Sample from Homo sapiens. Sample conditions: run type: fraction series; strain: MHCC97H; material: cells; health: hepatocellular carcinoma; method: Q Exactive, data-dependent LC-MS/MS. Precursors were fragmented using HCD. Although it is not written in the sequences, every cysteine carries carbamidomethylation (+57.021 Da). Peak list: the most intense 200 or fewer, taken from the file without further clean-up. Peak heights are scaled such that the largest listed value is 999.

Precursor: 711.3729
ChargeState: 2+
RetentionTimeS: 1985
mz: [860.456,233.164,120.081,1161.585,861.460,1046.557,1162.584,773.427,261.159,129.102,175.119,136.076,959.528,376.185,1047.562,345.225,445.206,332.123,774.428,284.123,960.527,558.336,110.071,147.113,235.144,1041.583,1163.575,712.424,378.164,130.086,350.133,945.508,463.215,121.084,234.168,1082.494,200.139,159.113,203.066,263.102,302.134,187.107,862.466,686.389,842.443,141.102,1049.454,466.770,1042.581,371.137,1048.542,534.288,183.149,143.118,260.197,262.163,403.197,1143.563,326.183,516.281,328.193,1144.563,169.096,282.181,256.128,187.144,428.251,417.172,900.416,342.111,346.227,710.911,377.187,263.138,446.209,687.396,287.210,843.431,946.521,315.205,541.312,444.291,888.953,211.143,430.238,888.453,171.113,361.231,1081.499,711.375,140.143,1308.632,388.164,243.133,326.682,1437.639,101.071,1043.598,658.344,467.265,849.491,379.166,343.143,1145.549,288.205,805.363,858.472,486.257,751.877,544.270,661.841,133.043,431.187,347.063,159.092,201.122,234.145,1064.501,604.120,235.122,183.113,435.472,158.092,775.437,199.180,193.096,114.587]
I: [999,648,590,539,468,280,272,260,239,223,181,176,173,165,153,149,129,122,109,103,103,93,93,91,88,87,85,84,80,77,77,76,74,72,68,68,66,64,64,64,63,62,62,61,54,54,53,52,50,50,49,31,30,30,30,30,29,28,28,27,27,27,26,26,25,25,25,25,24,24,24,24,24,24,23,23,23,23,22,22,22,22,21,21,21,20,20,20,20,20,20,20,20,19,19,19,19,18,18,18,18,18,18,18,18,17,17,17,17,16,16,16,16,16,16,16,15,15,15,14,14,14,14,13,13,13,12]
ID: LFDSVSSQNVGLR
Estimated confidence: 99%
Monoisotopic mass: 1420.7310 Da
Mass error: +0.1 ppm
Intensity explained: 72%
Backbone bonds with an ion: 11 of 12
Protein: Importin-5 (IPO5, O00410)
Position in protein: 136-148
Protein's organism: Homo sapiens
Fragment assignments:
860.456 → y8
233.164 → a2
120.081 → imm. F
1161.585 → y11
861.460 → y8 isotope
1046.557 → y10
1162.584 → y11 isotope
773.427 → y7
261.159 → b2
175.119 → y1
959.528 → y9
376.185 → b3
1047.562 → y10 isotope
345.225 → y3
445.206 → b4-H2O
332.123 → int. FDS-H2O
774.428 → y7 isotope
284.123 → int. DSV-H2O
960.527 → y9 isotope
558.336 → y5
350.133 → int. FDS
463.215 → b4
121.084 → imm. F isotope
234.168 → a2 isotope
159.113 → int. SV-CO
203.066 → int. DS
263.102 → int. FD
302.134 → int. DSV
187.107 → int. SV
862.466 → y8 2nd isotope
686.389 → y6
842.443 → y8-H2O
143.118 → int. GL-CO
262.163 → b2 isotope
1143.563 → y11-H2O
328.193 → y3-NH3
1144.563 → y11-H2O isotope
169.096 → int. SV-H2O
417.172 → int. SSQN
346.227 → y3 isotope
377.187 → b3 isotope
446.209 → b4-H2O isotope
687.396 → y6 isotope
843.431 → y8-NH3
541.312 → y5-NH3
444.291 → y4
171.113 → int. GL
711.375 → prec(2+)
101.071 → imm. Q
288.205 → y2
544.270 → b5-H2O
158.092 → y1-NH3
775.437 → y7 2nd isotope